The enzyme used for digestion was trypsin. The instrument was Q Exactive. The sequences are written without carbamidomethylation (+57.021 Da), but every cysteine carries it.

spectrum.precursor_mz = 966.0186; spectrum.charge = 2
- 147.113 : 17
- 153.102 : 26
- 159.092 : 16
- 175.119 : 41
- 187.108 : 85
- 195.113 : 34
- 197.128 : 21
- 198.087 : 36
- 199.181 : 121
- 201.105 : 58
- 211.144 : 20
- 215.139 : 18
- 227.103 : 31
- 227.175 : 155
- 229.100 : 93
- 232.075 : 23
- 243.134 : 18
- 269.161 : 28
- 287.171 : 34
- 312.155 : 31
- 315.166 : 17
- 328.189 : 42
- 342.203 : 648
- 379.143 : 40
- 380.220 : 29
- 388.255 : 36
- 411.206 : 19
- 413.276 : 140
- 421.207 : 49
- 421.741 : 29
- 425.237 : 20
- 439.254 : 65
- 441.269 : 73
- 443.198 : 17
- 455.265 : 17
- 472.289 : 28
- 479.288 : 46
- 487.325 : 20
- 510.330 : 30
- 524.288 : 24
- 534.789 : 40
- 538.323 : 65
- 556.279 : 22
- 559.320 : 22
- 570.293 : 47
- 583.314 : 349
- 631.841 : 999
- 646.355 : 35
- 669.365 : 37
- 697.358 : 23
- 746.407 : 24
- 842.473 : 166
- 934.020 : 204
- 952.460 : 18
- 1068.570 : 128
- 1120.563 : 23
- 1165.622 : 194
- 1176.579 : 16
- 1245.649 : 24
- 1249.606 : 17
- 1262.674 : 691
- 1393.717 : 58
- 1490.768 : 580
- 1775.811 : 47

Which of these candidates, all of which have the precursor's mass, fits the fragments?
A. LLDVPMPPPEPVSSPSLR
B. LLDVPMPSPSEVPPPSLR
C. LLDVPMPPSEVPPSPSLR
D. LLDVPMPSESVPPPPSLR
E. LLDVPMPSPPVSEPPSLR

A, which is LLDVPMPPPEPVSSPSLR.

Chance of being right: 99%
Annotation:
- 175.119: y(1)
- 187.108: int VS
- 195.113: int PP
- 197.128: int VP
- 199.181: a(2)
- 201.105: int PM-CO
- 227.103: int PE
- 227.175: b(2)
- 229.100: int PM
- 312.155: int DVP
- 328.189: int LDV
- 342.203: b(3)
- 413.276: a(4)
- 421.207: int PPPE
- 425.237: int LDVP
- 441.269: b(4)
- 443.198: int DVPM
- 455.265: y(4)-NH3
- 472.289: y(4)
- 510.330: a(5)
- 534.789: y(10)++
- 538.323: b(5)
- 559.320: y(5)
- 583.314: y(11)++
- 631.841: y(12)++
- 646.355: y(6)
- 669.365: b(6)
- 697.358: y(13)++
- 842.473: y(8)
- 1068.570: y(10)
- 1165.622: y(11)
- 1245.649: y(12)-NH3
- 1262.674: y(12)
- 1393.717: y(13)
- 1490.768: y(14)
Looks chimeric with: GTGVCAFVTVKPDWQESASEQMVGALK (3+, m/z 965.81): y(1) 147.113, b(4) 315.166, y(4) 388.255, y(5) 487.325, y(11) 1120.563, y(12) 1249.606